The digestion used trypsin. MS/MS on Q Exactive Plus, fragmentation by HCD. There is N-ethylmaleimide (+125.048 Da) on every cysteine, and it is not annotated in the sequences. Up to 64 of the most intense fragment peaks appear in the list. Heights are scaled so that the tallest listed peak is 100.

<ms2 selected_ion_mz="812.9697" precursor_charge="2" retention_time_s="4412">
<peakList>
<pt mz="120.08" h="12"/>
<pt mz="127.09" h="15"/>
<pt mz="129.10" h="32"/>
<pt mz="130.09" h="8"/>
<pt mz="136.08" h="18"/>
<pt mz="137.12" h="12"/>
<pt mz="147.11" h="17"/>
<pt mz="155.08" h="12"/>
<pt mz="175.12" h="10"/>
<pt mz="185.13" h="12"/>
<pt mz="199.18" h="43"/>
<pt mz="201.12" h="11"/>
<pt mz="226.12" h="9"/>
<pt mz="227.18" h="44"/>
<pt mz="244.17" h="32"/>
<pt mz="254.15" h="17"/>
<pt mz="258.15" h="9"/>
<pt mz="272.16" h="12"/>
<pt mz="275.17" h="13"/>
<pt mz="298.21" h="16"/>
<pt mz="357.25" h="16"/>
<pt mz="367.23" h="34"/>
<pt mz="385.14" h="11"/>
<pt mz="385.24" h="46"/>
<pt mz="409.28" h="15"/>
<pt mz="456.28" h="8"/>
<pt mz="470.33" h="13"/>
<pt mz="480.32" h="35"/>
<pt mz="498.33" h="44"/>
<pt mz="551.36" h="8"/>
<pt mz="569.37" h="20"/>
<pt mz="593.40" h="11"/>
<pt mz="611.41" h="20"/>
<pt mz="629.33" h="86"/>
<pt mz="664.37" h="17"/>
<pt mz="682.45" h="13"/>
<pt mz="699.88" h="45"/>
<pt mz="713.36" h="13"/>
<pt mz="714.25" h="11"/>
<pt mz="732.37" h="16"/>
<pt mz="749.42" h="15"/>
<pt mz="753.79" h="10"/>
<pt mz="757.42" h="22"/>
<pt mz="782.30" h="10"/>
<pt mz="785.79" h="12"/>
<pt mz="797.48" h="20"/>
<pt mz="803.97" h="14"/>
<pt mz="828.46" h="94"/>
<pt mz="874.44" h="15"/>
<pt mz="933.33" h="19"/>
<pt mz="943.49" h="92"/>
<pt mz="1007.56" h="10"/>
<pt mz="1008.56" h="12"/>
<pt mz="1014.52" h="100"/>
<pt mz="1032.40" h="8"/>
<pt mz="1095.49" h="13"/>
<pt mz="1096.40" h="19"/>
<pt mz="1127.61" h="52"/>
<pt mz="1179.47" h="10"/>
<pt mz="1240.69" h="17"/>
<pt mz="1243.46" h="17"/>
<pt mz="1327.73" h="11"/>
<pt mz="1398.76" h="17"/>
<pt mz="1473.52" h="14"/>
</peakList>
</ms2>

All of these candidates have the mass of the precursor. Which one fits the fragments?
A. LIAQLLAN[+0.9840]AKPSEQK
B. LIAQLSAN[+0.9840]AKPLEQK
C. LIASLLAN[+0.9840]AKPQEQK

Which one? C, LIASLLAN[+0.9840]AKPQEQK. Compare the matched b and y ions: 8 for A, 8 for B and 20 for C.

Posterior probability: 99%
Assignments:
1014.52 y9
828.46 y7
943.49 y8
629.33 y5
1127.61 y10
385.24 b4
699.88 y13++
227.18 b2
498.33 b5
199.18 a2
480.32 b5-H2O
367.23 b4-H2O
129.10 y1-H2O
757.42 y6
797.48 b8
611.41 b6
664.37 y12++
1398.76 y13
147.11 y1
254.15 IAS-H2O internal
1240.69 y11
357.25 a4
298.21 b3
803.97 precursor-H2O++
682.45 b7
470.33 a5
275.17 y2
272.16 IAS internal
185.13 IA internal
593.40 b6-H2O
201.12 SL internal
1327.73 y12
226.12 PQ internal
258.15 y2-NH3
130.09 y1-NH3